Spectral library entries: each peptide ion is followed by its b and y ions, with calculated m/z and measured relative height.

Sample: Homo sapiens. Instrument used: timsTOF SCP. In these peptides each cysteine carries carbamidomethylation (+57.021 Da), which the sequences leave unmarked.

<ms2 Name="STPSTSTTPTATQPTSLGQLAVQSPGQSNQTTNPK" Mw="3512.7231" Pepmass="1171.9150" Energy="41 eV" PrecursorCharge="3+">
<mass>244.166 358.208 459.256 474.219 509.252 560.304 561.251 586.289 629.805 662.299 693.834 743.368 763.347 778.887 802.405 835.429 889.437 899.458 927.969 961.447 984.511 1017.496 1032.484 1074.517 1127.077 1133.532 1171.570 1241.630 1258.602 1261.591 1277.149 1386.661 1520.763</mass>
<intensity>83 42 14 25 100 38 32 71 5 32 62 69 45 64 49 86 15 16 72 30 71 22 21 26 56 45 63 69 36 38 55 39 52</intensity>
<annotation>"y2" "y3" "y4" "b5" "y9++" "y5" "b6" "y11++" "y12++" "b7" "y13++" "y14++" "b8" "y15++" "y7" "y16++" "y8" "y17++" "y18++" "b10" "y19++" "y9" "b11" "y10" "y22++" "b12" "y11" "y24++" "y12" "b13" "y25++" "y13" "y30++"</annotation>
</ms2>

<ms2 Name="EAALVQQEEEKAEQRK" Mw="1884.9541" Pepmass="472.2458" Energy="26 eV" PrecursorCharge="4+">
<mass>272.124 385.208 431.272 444.749 484.277 509.270 560.315 573.791 631.352 637.820 751.384 759.447 888.490</mass>
<intensity>51 71 52 79 26 43 44 86 29 100 53 26 32</intensity>
<annotation>"b3" "b4" "y3" "y7++" "b5" "y8++" "y4" "y9++" "y5" "y10++" "y12++" "y6" "y7"</annotation>
</ms2>

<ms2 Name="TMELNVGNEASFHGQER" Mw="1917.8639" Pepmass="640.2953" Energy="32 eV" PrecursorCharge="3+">
<mass>362.138 430.704 432.220 475.222 489.242 530.744 587.765 589.265 616.276 626.300 665.810 688.333 722.832 773.369 779.374 843.895 860.401 931.438</mass>
<intensity>74 61 53 48 72 47 55 62 85 57 100 61 55 65 50 67 20 28</intensity>
<annotation>"b3" "y7++" "y3" "b4" "y4" "y9++" "y10++" "b5" "y11++" "y5" "y12++" "b6" "y13++" "y6" "y14++" "y15++" "y7" "y8"</annotation>
</ms2>

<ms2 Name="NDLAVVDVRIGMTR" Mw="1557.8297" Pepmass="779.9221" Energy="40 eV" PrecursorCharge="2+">
<mass>276.167 343.161 414.198 464.229 513.267</mass>
<intensity>57 80 91 46 100</intensity>
<annotation>"y2" "b3" "b4" "y4" "b5"</annotation>
</ms2>

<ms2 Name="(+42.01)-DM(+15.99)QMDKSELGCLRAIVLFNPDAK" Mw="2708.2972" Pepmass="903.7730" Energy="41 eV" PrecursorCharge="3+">
<mass>404.154 433.139 512.192 677.260 903.493 903.913 1083.523 1140.545</mass>
<intensity>100 17 70 71 33 84 98 64</intensity>
<annotation>"b6++" "b3" "b8++" "b11++" "y8" "b15++" "b18++" "b19++"</annotation>
</ms2>

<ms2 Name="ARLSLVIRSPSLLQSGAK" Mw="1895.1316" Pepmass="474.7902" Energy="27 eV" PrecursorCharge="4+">
<mass>218.150 275.171 302.177 341.230 362.203 428.262 455.303 490.262 498.819 541.346 572.328 590.862 603.346 628.870 640.414 647.404 678.404 703.946 716.430 734.946 753.498 767.975 803.462</mass>
<intensity>28 16 22 21 52 29 31 38 25 40 24 100 32 17 19 30 28 20 19 22 12 13 29</intensity>
<annotation>"y2" "y3" "y6++" "b3" "y4" "b4" "b8++" "y5" "b9++" "b5" "y11++" "b11++" "y6" "y12++" "b6" "b12++" "y13++" "b13++" "y7" "y14++" "b7" "b14++" "y8"</annotation>
</ms2>

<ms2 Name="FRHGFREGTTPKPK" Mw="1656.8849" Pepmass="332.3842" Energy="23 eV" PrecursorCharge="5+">
<mass>244.166 249.632 372.261 441.236 465.738 469.313 494.249 498.257 544.773 756.397 930.469</mass>
<intensity>70 70 68 73 64 61 62 28 100 28 21</intensity>
<annotation>"y2" "b4++" "y3" "b3" "b7++" "y4" "b8++" "b4" "b9++" "b13++" "b7"</annotation>
</ms2>

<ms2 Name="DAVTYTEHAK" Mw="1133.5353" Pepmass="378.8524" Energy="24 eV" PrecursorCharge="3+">
<mass>293.153 355.209 484.251 585.299 748.362 849.410 948.479</mass>
<intensity>89 45 26 100 73 39 59</intensity>
<annotation>"y5++" "y3" "y4" "y5" "y6" "y7" "y8"</annotation>
</ms2>

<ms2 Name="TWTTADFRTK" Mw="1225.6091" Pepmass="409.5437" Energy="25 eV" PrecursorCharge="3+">
<mass>276.169 288.134 404.262 419.725 470.248 551.330 666.357 737.394 838.442 939.489</mass>
<intensity>39 60 50 100 90 43 78 55 44 52</intensity>
<annotation>"y4++" "b2" "y3" "y7++" "y8++" "y4" "y5" "y6" "y7" "y8"</annotation>
</ms2>

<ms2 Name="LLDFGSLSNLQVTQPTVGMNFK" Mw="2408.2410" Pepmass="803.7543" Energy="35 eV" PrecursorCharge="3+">
<mass>342.202 348.181 408.224 447.231 511.260 539.265 546.292 561.784 596.286 633.324 675.348 695.354 746.408 796.402 832.427 833.440 893.455 932.485 947.483 960.996 1021.514 1034.530 1060.567 1122.561 1188.626 1221.630</mass>
<intensity>40 9 56 100 44 39 39 53 18 29 35 41 30 21 38 27 26 28 29 40 39 34 27 4 25 12</intensity>
<annotation>"b3" "y6++" "y3" "y8++" "y9++" "y4" "b5" "y10++" "y5" "b6" "y12++" "y6" "b7" "y7" "y15++" "b8" "y8" "y17++" "b9" "y18++" "y9" "y19++" "b10" "y10" "b11" "y11"</annotation>
</ms2>